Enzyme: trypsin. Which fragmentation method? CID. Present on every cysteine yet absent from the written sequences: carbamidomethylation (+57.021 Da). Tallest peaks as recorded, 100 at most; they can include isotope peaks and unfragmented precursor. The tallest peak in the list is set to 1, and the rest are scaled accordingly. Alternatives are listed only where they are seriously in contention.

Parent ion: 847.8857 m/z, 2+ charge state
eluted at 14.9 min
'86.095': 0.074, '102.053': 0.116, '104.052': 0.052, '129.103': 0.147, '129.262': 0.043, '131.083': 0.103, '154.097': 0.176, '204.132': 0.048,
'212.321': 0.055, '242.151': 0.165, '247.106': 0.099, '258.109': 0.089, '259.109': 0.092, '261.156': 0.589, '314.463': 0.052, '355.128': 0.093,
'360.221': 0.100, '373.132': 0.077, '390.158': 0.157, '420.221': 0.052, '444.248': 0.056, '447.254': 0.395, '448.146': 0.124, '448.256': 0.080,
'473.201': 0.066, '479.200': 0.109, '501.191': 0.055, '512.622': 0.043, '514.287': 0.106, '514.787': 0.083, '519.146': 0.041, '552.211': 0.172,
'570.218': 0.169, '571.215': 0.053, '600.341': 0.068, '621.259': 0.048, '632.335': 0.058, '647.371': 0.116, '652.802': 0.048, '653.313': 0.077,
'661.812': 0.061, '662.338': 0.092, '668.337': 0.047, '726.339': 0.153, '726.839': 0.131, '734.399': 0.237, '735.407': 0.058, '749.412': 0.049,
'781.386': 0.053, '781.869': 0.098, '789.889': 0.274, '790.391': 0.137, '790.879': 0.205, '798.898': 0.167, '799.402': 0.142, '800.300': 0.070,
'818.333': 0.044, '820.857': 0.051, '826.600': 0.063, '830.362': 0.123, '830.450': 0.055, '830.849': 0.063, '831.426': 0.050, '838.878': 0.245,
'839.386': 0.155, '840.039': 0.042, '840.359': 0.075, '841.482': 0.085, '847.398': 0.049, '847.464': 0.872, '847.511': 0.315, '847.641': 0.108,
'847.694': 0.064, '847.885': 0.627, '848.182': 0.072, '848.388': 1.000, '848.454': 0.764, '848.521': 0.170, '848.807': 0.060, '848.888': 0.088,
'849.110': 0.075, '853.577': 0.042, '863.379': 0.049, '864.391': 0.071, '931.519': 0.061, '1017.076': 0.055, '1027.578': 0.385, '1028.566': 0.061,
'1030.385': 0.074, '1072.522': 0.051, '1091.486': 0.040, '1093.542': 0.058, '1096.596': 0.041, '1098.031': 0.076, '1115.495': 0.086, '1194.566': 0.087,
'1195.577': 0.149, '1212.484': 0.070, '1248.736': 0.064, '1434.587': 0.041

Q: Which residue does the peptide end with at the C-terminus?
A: Lysine, symbol K.

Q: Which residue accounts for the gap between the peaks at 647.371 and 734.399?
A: Taking the difference yields 87.028, in agreement with serine (S), residue mass 87.032.

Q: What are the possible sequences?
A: ENEQS[+79.9663]PPVSSISVGGK
Probability: 99%

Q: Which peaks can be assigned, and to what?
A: y2 204.132; y3 261.156; y4 360.221; y5 447.254; y7 647.371; y8 734.399; y11 1027.578; y11^2 514.287; y12 1194.566; y13^2 661.812; y14^2 726.339; b3 373.132; b4 501.191; b13 1434.587; y1-H2O 129.103; y12-H3PO4 1096.596; y13-H2O^2 652.802; y13-NH3^2 653.313; b3-H2O 355.128; b5-H3PO4 570.218; b8-H3PO4 863.379; b9-H2O 1030.385; a1 102.053; precursor-H3PO4^2 798.898; precursor-H2O^2 838.878; EQ internal 258.109; imm(L/I) 86.095; y5 13C 448.256; y11^2 13C 514.787; y14^2 13C 726.839; y8 13C 735.407; precursor-H3PO4^2 13C 799.402; precursor-H2O^2 13C 839.386

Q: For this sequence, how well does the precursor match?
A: The deviation from the calculated m/z of 847.8853 is +0.5 ppm.